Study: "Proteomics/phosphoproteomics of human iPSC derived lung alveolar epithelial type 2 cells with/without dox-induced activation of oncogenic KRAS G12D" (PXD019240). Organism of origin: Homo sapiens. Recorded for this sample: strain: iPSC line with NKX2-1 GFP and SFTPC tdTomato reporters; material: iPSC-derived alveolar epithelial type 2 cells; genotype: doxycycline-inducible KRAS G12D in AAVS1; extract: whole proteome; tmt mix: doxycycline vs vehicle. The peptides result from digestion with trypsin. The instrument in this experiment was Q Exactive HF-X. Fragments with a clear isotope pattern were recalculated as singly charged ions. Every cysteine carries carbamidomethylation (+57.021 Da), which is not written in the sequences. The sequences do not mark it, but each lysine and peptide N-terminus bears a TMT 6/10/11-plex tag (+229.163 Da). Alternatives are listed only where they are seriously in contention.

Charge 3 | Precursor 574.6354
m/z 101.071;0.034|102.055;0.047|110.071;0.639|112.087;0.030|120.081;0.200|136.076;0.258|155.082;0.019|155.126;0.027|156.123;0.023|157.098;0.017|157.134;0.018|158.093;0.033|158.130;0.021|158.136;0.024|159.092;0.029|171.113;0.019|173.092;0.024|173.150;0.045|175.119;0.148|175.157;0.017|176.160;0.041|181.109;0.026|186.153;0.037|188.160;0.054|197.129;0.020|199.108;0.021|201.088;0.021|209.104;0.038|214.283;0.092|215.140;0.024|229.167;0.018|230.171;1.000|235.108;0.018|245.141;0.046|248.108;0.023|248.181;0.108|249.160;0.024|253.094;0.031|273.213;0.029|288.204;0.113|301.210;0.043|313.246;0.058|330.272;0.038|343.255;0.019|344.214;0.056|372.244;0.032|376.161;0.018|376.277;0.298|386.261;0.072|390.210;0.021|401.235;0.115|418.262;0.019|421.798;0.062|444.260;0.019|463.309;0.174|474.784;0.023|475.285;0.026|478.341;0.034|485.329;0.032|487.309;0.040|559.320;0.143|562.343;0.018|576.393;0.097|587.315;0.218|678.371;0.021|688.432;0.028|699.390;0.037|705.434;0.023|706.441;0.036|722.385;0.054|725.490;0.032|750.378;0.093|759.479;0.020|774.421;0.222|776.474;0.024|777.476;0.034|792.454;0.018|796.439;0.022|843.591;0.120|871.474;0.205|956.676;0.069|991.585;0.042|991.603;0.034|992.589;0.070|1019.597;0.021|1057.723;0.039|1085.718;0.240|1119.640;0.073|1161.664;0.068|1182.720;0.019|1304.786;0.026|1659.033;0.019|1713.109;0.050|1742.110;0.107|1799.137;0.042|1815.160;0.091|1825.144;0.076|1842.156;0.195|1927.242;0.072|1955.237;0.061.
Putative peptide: NGWYTPPKEDG
Match probability: 0.99
Modifications: only the fixed ones | Chemical formula: C73[13C]8H118N16[15N]2O23 | Precursor mass error: +1.0 ppm | Explained intensity: 32%
Fragment annotation: tag ion = 230.171; Y immonium = 136.076; y5 = 774.421; b3 = 587.315; y6 = 871.474; a3 = 559.320; b2 = 401.235; b4 = 750.378; b1 = 344.214; a4 = 722.385; E immonium = 102.055; W immonium = 159.092